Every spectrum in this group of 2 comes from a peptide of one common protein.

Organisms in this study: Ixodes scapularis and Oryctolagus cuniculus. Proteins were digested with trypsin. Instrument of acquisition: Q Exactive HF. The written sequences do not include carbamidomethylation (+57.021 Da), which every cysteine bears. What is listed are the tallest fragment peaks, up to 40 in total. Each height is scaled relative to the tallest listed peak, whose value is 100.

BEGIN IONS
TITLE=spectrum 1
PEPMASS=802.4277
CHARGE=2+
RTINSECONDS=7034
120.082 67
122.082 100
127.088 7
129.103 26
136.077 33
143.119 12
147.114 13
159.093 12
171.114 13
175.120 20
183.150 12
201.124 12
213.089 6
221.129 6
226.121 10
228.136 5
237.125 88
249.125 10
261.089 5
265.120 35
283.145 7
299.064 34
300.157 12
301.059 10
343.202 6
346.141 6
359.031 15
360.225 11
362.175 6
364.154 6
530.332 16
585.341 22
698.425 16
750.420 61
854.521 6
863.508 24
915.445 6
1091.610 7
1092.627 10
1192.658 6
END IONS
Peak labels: 237.125 (a2), 120.082 (F immonium), 750.420 (y7), 265.120 (b2), 136.077 (Y immonium), 129.103 (y1-H2O), 863.508 (y8), 530.332 (y5), 171.114 (internal LG), 147.114 (y1), 143.119 (internal LG-CO), 360.225 (y3), 249.125 (internal FT), 1091.610 (y10), 364.154 (internal FTD), 1192.658 (y11), 343.202 (y3-NH3), 346.141 (internal FTD-H2O), 221.129 (internal FT-CO), 228.136 (internal LN)
First choice: TYFTDLLGYGLNVK
Confidence: 99%

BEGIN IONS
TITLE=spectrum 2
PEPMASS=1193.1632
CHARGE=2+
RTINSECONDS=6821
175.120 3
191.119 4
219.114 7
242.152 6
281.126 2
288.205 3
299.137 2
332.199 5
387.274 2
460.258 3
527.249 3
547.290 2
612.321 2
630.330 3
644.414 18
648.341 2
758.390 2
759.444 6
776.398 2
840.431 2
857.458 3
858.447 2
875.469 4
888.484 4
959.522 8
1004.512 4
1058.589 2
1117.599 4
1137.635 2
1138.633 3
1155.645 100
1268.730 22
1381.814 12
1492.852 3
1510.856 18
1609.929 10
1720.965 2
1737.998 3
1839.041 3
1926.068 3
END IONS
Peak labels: 1155.645 (y11), 1268.730 (y12), 1510.856 (y14), 644.414 (y6), 1381.814 (y13), 1609.929 (y15), 959.522 (y9), 219.114 (b2), 242.152 (internal IQ), 759.444 (y7), 332.199 (b3), 1117.599 (b10), 1004.512 (b9), 875.469 (b8), 888.484 (y8), 191.119 (a2), 175.120 (y1), 460.258 (b4), 1926.068 (y18), 1138.633 (y11-H2O M+1), 630.330 (b6-H2O), 1737.998 (y16), 1492.852 (y14-H2O), 1839.041 (y17), 288.205 (y2), 857.458 (b8-H2O), 858.447 (b8-NH3), 387.274 (y3), 1720.965 (y16-NH3), 547.290 (b5), 1137.635 (y11-H2O), 776.398 (b7), 758.390 (b7-H2O), 1058.589 (y10), 648.341 (b6)
First choice: AFIQSTQVELLPVAEDSGLVLR
Confidence: 99%

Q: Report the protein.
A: Hemelipoglycoprotein, putative (IscW_ISCW012424, B7QGE3, Ixodes scapularis).

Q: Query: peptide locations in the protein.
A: TYFTDLLGYGLNVK (769-782), AFIQSTQVELLPVAEDSGLVLR (1198-1219).

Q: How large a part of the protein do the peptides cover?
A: A total of 36 of 1325 residues (3%).